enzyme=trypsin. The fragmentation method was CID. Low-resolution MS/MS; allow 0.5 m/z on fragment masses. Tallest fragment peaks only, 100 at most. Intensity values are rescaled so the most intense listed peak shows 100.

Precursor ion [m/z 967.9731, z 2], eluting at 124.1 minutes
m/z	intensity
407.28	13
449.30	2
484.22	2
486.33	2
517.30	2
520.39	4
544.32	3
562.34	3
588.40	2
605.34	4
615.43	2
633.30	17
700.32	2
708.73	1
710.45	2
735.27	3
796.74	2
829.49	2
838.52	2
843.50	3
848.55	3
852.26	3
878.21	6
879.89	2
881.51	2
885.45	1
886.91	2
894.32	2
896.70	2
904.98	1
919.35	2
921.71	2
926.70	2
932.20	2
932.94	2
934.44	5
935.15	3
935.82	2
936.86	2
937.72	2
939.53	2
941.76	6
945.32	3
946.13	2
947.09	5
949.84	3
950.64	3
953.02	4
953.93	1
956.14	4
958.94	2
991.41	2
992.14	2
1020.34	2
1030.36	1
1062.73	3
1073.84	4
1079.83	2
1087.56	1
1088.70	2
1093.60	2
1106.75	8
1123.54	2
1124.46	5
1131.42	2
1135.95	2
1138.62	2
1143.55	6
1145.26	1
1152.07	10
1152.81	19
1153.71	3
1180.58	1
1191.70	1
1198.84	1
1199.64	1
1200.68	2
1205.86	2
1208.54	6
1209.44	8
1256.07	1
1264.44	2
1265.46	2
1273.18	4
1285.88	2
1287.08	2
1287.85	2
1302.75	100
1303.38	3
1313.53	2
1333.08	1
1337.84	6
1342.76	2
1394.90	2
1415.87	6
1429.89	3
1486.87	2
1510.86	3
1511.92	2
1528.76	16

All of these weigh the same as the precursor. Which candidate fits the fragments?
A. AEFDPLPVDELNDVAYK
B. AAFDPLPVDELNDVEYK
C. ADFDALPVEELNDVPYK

C, which is ADFDALPVEELNDVPYK. The matched b and y ions number 1 for A, 6 for B and 19 for C.

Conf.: confident, 99%
Ions assigned: 407.28 -> y3; 848.55 -> y7; 1106.75 -> y9; 1302.75 -> y11; 1415.87 -> y12; 520.39 -> b5; 633.30 -> b6; 1528.76 -> b14; 1088.70 -> y9-H2O; 1510.86 -> b14-H2O; 605.34 -> a6; 1511.92 -> b14-H2O isotope